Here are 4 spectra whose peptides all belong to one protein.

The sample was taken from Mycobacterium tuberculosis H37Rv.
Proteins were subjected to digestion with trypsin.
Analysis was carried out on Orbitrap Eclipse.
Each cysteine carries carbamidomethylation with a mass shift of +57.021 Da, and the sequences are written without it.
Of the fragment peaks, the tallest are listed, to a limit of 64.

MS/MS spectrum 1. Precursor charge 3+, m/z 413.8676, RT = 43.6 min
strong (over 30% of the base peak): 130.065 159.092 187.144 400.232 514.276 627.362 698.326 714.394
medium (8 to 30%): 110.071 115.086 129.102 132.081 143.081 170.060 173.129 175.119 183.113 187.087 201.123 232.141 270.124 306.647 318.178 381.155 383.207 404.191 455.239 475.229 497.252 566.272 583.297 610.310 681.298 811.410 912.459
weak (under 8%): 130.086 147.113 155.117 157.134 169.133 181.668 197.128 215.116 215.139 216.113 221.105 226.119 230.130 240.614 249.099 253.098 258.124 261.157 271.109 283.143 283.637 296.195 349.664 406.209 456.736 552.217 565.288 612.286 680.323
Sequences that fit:
1. QWLAEHAGDGR [confident]
Matched peaks:
159.092,W immonium
400.232,a3+
110.071,H immonium
232.141,y2+
475.229,y5+
175.119,y1+
306.647,y6++
404.191,y4+
381.155,int HAGD
215.116,y2-NH3+
612.286,y6+
Further peaks fit a co-eluting peptide: AAWTIDQHGNK, charge 3, m/z 414.21; its peaks: b2+ 143.081, y1+ 147.113, y2+ 261.157, y3+ 318.178, y4+ 455.239, y5+ 583.297, y6+ 698.326, y7+ 811.410, y8+ 912.459

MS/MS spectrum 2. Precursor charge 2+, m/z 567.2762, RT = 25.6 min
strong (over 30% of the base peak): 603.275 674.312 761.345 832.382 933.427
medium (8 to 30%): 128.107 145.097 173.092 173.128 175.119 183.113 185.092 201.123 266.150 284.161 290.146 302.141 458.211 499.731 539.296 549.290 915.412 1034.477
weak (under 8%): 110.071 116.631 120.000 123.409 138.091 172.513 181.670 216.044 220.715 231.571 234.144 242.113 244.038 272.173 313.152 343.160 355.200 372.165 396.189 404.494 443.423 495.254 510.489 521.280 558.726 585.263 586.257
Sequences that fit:
1. VTTASAPSEDR [confident]
Matched peaks:
603.275,y5+
761.345,y7+
933.427,y9+
832.382,y8+
674.312,y6+
173.128,a2+
175.119,y1+
284.161,b3-H2O+
302.141,y5++
201.123,b2+
145.097,int TA-CO
183.113,b2-H2O+
185.092,int PS
173.092,int TA
458.211,y9-H2O++
1034.477,y10+
290.146,y2+
915.412,y9-H2O+
355.200,b4-H2O+
585.263,y5-H2O+
343.160,int SAPS

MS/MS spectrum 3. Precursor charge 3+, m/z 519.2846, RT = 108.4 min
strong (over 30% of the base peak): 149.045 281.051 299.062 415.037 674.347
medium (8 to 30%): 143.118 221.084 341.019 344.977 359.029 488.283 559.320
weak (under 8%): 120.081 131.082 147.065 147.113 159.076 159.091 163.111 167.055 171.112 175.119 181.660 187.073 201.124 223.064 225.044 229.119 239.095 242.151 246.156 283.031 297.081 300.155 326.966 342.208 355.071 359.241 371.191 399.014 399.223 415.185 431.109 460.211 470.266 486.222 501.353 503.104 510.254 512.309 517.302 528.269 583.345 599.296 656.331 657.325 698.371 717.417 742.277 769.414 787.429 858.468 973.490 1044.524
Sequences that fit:
1. AVIDLADALDAELAR [confident]
Matched peaks:
674.347,y6+
559.320,y5+
488.283,y4+
143.118,a2+
359.241,y3+
787.429,y7+
300.155,int DLA
858.468,y8+
698.371,b7+
175.119,y1+
973.490,y9+
171.112,b2+
399.223,b4+
415.185,int DLAD
656.331,y6-H2O+
512.309,b5+
246.156,y2+
1044.524,y10+
769.414,b8+
583.345,b6+
657.325,y6-NH3+
371.191,int LADA

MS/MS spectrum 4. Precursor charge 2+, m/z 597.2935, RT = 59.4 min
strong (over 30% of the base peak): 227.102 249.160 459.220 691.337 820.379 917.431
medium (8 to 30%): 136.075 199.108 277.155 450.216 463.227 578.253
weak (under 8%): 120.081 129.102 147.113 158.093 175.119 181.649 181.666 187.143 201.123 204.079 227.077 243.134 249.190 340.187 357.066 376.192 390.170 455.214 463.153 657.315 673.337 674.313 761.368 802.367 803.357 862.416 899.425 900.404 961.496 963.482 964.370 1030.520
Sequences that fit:
1. YLPELDSSNR [confident]
Matched peaks:
917.431,y8+
459.220,y8++
691.337,y6+
249.160,a2+
820.379,y7+
227.102,int PE
136.075,Y immonium
578.253,y5+
463.227,y4+
199.108,int PE-CO
450.216,y8-H2O++
277.155,b2+
340.187,int LPE
455.214,int PELD
175.119,y1+
900.404,y8-NH3+
802.367,y7-H2O+
899.425,y8-H2O+
376.192,y3+
158.093,y1-NH3+
674.313,y6-NH3+
243.134,int EL
1030.520,y9+
803.357,y7-NH3+

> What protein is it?
DNA polymerase I (polA, P9WNU5).

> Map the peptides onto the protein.
VTTASAPSEDR (2-12), QWLAEHAGDGR (328-338), AVIDLADALDAELAR (480-494), YLPELDSSNR (799-808).

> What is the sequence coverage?
Covered: 47 of 904 residues = 5%.